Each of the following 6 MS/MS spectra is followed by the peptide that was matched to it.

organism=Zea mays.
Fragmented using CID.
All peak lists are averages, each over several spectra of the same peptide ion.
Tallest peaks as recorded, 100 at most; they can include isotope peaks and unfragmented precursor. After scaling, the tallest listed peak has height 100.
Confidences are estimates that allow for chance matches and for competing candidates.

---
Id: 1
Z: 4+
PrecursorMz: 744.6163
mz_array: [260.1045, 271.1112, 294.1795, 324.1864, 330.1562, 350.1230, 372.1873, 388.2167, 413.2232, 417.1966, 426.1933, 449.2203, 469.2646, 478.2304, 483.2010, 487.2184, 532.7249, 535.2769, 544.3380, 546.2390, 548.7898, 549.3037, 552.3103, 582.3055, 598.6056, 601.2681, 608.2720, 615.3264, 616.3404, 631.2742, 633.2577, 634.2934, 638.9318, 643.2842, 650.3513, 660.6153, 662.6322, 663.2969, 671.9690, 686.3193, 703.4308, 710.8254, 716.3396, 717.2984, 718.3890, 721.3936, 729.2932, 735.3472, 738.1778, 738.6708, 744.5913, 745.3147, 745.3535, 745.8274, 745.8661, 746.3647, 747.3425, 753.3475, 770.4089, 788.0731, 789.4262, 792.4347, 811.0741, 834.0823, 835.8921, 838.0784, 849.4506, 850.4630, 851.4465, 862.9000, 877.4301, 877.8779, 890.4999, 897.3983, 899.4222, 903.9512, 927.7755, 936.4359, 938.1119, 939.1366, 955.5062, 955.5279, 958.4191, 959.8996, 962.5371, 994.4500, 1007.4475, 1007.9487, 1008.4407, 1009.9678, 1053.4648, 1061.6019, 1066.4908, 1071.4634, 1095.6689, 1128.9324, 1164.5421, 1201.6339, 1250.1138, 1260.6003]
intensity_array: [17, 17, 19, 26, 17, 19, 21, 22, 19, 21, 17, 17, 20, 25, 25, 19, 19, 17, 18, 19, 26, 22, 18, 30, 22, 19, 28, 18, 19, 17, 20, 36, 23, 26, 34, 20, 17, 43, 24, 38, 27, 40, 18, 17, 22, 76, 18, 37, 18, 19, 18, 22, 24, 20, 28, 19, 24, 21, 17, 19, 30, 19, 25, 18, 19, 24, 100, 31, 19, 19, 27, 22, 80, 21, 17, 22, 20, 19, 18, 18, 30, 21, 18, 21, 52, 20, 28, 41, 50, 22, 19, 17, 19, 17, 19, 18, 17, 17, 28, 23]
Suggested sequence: YGEQAGEATHNYLHATGNVLGAAWAVFK
Confidence: fairly high, 90%
Modifications: none | Elemental formula: C135H195N37O40 | Bonds covered: 11 of 27 | Order taken from the database: G2-E3, Q4-Y12, L13-N18, A25-V26, F27-K28
Labelled peaks: 294.1795 y2, 350.1230 b3, 372.1873 int(TGNV), 388.2167 y7-NH3^2+, 552.3103 y16^3+, 638.9318 b18^3+, 650.3513 y5, 671.9690 b19^3+, 717.2984 b7-H2O, 721.3936 y6, 792.4347 y7, 838.0784 b24^3+, 849.4506 y8, 850.4630 y8 iso1, 938.1119 y27^3+, 962.5371 y9, 1007.4475 b19^2+, 1007.9487 b19^2+ iso1, 1008.4407 b19^2+ iso2, 1061.6019 y10

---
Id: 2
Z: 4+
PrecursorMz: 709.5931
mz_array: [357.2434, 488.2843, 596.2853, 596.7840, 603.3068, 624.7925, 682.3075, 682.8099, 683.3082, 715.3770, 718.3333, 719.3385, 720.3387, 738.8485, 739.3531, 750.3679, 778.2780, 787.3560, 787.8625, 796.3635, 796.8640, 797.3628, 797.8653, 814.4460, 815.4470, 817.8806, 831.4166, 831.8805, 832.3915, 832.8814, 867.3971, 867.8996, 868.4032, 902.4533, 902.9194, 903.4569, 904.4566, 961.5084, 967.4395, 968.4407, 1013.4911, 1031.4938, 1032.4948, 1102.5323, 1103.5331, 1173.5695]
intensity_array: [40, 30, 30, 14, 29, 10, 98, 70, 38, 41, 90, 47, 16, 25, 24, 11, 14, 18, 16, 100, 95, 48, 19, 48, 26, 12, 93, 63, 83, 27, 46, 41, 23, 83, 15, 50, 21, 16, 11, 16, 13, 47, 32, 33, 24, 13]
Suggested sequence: VLHHLDVFDDGDLDAAAEALDDMPIK
Confidence: high, 99%
Modifications: none | Elemental formula: C124H191N31O43S | Bonds covered: 17 of 25 | Order taken from the database: V1-D6, P24-K26
Labelled peaks: 357.2434 y3, 488.2843 y4, 596.2853 b10^2+, 596.7840 b10^2+ iso1, 603.3068 y5, 624.7925 b11^2+, 682.3075 b12^2+, 682.8099 b12^2+ iso1, 683.3082 b12^2+ iso2, 715.3770 b6, 718.3333 y6, 719.3385 y6 iso1, 720.3387 y6 iso2, 738.8485 b13^2+, 739.3531 b13^2+ iso1, 787.3560 b14-H2O^2+, 787.8625 b14-H2O^2+ iso1, 796.3635 b14^2+, 796.8640 b14^2+ iso1, 797.3628 b14^2+ iso2, 797.8653 b14^2+ iso3, 814.4460 b7, 815.4470 b7 iso1, 831.4166 y7, 831.8805 b15^2+, 832.3915 b15^2+ iso1, 832.8814 b15^2+ iso2, 867.3971 b16^2+, 867.8996 b16^2+ iso1, 868.4032 b16^2+ iso2, 902.4533 y8, 902.9194 b17^2+, 903.4569 y8 iso1, 904.4566 y8 iso2, 961.5084 b8, 967.4395 b18^2+, 1013.4911 y9-H2O, 1031.4938 y9, 1032.4948 y9 iso1, 1102.5323 y10, 1103.5331 y10 iso1, 1173.5695 y11

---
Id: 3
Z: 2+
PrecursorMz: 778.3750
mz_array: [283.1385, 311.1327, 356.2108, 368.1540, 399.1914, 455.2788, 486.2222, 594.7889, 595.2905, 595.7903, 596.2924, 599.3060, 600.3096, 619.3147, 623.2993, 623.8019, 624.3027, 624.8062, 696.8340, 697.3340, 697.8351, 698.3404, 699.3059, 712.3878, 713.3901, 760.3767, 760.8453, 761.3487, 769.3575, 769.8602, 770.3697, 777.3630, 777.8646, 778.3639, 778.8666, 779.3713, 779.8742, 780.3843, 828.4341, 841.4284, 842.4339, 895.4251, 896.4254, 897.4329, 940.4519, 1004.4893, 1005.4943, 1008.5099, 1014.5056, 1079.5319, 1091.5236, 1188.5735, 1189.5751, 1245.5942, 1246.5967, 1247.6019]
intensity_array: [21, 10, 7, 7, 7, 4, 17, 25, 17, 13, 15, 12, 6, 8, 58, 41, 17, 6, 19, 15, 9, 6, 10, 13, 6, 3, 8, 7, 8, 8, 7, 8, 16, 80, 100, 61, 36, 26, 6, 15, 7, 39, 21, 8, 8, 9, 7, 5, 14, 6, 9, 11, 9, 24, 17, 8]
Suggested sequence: YFGPSYELLSHDK
Confidence: high, 99%
Modifications: none | Elemental formula: C73H102N16O22 | Bonds covered: 10 of 12 | Order taken from the database: H11-K13
Labelled peaks: 283.1385 a2, 311.1327 b2, 356.2108 int(ELL), 368.1540 b3, 399.1914 y3, 486.2222 y4, 594.7889 y10^2+, 595.2905 y10^2+ iso1, 595.7903 y10^2+ iso2, 596.2924 y10^2+ iso3, 599.3060 y5, 600.3096 y5 iso1, 623.2993 y11^2+, 623.8019 y11^2+ iso1, 624.3027 y11^2+ iso2, 624.8062 y11^2+ iso3, 696.8340 y12^2+, 697.3340 y12^2+ iso1, 697.8351 y12^2+ iso2, 698.3404 y12^2+ iso3, 712.3878 y6, 713.3901 y6 iso1, 769.3575 prec-H2O^2+, 769.8602 prec-H2O^2+ iso1, 770.3697 prec-H2O^2+ iso2, 778.3639 prec^2+, 778.8666 prec^2+ iso1, 779.3713 prec^2+ iso2, 779.8742 prec^2+ iso3, 841.4284 y7, 842.4339 y7 iso1, 1004.4893 y8, 1005.4943 y8 iso1, 1091.5236 y9, 1188.5735 y10, 1189.5751 y10 iso1, 1245.5942 y11, 1246.5967 y11 iso1, 1247.6019 y11 iso2

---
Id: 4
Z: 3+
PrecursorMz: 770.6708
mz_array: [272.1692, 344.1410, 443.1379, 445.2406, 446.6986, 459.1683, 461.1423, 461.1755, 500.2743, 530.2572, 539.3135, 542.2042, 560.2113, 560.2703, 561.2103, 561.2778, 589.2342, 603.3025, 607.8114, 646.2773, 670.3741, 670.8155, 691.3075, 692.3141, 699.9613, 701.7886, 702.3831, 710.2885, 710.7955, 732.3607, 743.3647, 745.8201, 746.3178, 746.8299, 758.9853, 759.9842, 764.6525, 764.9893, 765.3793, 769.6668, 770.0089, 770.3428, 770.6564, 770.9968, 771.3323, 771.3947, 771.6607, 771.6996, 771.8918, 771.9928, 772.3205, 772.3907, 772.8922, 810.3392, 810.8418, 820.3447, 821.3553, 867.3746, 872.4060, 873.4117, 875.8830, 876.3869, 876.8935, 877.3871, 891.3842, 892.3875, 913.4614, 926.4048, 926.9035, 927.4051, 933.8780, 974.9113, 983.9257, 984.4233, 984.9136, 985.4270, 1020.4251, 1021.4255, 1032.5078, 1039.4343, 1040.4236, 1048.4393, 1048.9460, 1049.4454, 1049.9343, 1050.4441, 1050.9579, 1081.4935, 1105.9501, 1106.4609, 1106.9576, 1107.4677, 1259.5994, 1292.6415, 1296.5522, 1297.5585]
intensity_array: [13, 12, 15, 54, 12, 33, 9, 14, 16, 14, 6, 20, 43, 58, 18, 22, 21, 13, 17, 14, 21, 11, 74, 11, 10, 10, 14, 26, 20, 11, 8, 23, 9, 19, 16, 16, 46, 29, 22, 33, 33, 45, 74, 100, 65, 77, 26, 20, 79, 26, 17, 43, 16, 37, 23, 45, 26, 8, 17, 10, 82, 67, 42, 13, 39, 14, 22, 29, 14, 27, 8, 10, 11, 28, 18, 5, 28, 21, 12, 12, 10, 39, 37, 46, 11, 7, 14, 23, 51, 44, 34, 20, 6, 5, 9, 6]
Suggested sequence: VDEDTPYGHYIEAEMDGGVGR
Confidence: high, 99%
Modifications: none | Elemental formula: C98H144N26O37S | Bonds covered: 13 of 20 | Order taken from the database: P6-H9, G17-R21
Labelled peaks: 344.1410 b3, 445.2406 y5, 459.1683 b4, 461.1423 int(DEDT), 542.2042 b5-H2O, 560.2113 b5, 560.2703 y6, 561.2103 b5 iso1, 561.2778 y6 iso1, 589.2342 b10^2+, 691.3075 y7, 692.3141 y7 iso1, 710.2885 b12^2+, 710.7955 b12^2+ iso1, 745.8201 b13^2+, 746.3178 b13^2+ iso1, 764.6525 prec-H2O^3+, 764.9893 prec-H2O^3+ iso1, 770.6564 prec^3+, 770.9968 prec^3+ iso1, 771.3323 prec^3+ iso2, 771.6607 prec^3+ iso3, 810.3392 b14^2+, 810.8418 b14^2+ iso1, 867.3746 y16-NH3^2+, 891.3842 y9, 892.3875 y9 iso1, 926.4048 y17^2+, 926.9035 y17^2+ iso1, 927.4051 y17^2+ iso2, 974.9113 y18-H2O^2+, 983.9257 y18^2+, 1020.4251 y10, 1021.4255 y10 iso1, 1039.4343 y19-H2O^2+, 1048.4393 y19^2+, 1048.9460 y19^2+ iso1, 1049.4454 y19^2+ iso2, 1049.9343 y19^2+ iso3, 1105.9501 y20^2+, 1106.4609 y20^2+ iso1, 1106.9576 y20^2+ iso2, 1107.4677 y20^2+ iso3, 1296.5522 y12, 1297.5585 y12 iso1

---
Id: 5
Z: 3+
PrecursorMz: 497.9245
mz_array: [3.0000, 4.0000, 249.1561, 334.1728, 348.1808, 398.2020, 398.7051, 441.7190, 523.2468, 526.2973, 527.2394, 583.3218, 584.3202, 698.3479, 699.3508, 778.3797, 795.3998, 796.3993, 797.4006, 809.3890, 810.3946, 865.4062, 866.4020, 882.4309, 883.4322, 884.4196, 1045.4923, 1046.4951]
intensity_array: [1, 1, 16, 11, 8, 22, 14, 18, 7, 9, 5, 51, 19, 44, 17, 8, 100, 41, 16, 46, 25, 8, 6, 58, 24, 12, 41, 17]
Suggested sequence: VAYLYSPDGTLHR
Confidence: high, 99%
Modifications: none | Elemental formula: C68H102N18O20 | Bonds covered: 7 of 12 | Order taken from the database: V1-Y3, T10-R13
Labelled peaks: 334.1728 b3, 348.1808 int(AYL), 398.2020 y7^2+, 398.7051 y7^2+ iso1, 441.7190 y8^2+, 523.2468 y9^2+, 526.2973 y4, 527.2394 int(YLYS), 583.3218 y5, 584.3202 y5 iso1, 698.3479 y6, 699.3508 y6 iso1, 778.3797 y7-NH3, 795.3998 y7, 796.3993 y7 iso1, 797.4006 y7 iso2, 865.4062 y8-NH3, 866.4020 y8-NH3 iso1, 882.4309 y8, 883.4322 y8 iso1, 1045.4923 y9, 1046.4951 y9 iso1

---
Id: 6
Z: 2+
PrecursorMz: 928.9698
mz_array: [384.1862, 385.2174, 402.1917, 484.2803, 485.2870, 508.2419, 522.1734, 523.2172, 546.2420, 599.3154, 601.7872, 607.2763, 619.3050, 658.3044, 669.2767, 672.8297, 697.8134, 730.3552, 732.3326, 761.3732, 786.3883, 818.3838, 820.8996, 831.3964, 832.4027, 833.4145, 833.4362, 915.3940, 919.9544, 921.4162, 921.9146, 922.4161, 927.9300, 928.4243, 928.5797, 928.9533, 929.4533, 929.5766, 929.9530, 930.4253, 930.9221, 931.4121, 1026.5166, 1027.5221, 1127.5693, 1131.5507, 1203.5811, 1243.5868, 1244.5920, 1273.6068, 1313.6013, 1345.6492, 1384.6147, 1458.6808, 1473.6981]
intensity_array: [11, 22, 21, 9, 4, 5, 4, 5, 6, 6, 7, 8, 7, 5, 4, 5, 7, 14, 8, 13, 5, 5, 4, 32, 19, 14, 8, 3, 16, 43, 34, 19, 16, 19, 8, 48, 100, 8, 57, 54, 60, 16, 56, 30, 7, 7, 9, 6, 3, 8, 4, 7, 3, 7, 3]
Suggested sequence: WVVVMDTPPAAAGGSGVSR
Confidence: fairly high, 90%
Modifications: none | Elemental formula: C81H129N23O25S | Bonds covered: 7 of 18 | Organism: Zea mays | Order taken from the database: W1-V2, M5-D6, P8-A10, G13-R19
Labelled peaks: 385.2174 b3, 484.2803 b4, 485.2870 b4 iso1, 619.3050 y7, 730.3552 b6, 761.3732 y9, 786.3883 y17^2+, 831.3964 b7, 832.4027 b7 iso1, 833.4145 b7 iso2, 919.9544 prec-H2O^2+, 928.9533 prec^2+, 929.4533 prec^2+ iso1, 929.9530 prec^2+ iso2, 1026.5166 y12, 1027.5221 y12 iso1, 1127.5693 y13